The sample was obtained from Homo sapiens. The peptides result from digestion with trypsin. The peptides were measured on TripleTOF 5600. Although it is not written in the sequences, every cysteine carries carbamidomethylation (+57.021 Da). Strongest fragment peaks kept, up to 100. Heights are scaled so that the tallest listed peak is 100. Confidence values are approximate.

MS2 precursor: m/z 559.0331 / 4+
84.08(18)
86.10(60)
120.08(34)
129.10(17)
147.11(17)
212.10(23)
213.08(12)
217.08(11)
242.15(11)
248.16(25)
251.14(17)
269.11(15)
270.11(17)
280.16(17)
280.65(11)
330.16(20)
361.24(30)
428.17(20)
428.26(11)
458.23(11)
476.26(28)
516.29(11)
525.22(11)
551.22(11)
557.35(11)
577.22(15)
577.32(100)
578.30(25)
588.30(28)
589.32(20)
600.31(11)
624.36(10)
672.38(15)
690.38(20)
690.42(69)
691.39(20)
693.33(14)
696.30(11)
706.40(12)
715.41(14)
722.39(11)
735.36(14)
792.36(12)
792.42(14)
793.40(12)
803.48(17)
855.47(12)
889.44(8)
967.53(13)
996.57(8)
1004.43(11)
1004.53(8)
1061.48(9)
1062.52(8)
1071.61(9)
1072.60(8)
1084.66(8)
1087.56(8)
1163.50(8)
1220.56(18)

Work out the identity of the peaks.
248.16 -> y2+ +TK | 361.24 -> y3+ +I | 577.32 -> y5+ +TD | 803.48 -> y7+ +IL | 1071.61 -> y10+ +GPN | 428.26 -> b3+ +KIW | 588.30 -> b4+ +C | 735.36 -> b5+ +F | 889.44 -> b7+ +GP | 1061.48 -> b9+ +DG | 129.10 -> y1-H2O+ | 280.16 -> y5-H2O++ | 280.65 -> y5-NH3++ | 996.57 -> y9-H2O+ | 270.11 -> internal-GPD | 330.16 -> internal-LTD | 428.17 -> internal-PDGTG | 84.08 -> imm. K-NH3 | 86.10 -> imm. L/I | 120.08 -> imm. F

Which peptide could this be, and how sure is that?
- KIWCFGPDGTGPNILTDITK | confident

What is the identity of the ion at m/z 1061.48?
m/z 1061.48 represents b9+, namely the first 9 residues (KIWCFGPDG), charge 1+.

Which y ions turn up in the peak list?
y2, y3, y5, y7 and y10.

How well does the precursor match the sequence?
The deviation from the calculated m/z of 559.0385 is -9.7 ppm.